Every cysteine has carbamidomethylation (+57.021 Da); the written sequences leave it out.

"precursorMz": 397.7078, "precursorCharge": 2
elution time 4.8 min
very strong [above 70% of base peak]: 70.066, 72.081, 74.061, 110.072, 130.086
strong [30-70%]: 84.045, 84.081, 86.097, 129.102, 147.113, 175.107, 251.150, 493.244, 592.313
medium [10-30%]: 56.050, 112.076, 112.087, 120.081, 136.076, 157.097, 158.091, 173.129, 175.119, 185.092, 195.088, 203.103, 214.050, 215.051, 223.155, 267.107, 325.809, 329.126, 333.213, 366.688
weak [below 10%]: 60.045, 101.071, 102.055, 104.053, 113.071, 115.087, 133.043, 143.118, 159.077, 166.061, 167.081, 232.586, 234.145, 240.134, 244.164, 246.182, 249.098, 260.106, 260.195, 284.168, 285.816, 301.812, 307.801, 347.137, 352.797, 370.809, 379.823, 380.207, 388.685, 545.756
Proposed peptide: TTVCSVK - secure, 99%
PTMs: only the fixed ones | Chemical formula: C32H59N9O12S | Cleavages seen: 5 of 6 | Protein: Flavin-containing monooxygenase 5 (Fmo5, P97872) | Residues: 109-115 | Species: Mus musculus | Precursor neutral mass: 793.401 Da
Labelled peaks:
* 60.045 = imm S
* 72.081 = imm V
* 74.061 = a1+
* 84.081 = imm K-NH3
* 129.102 = y1-H2O+
* 130.086 = y1-NH3+
* 133.043 = imm C(cam)
* 147.113 = y1+
* 175.107 = a2+
* 185.092 = b2-H2O+
* 203.103 = b2+
* 246.182 = y2+
* 329.126 = internal VCS-H2O
* 333.213 = y3+
* 347.137 = internal VCS
* 493.244 = y4+
* 592.313 = y5+

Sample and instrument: Biological source: Mus musculus. Sample conditions: strain: C57BL/6; material: liver; health: healthy adult male; extract: tryptic and Lys-C peptides. The sample was digested using trypsin. Data acquired on Q Exactive.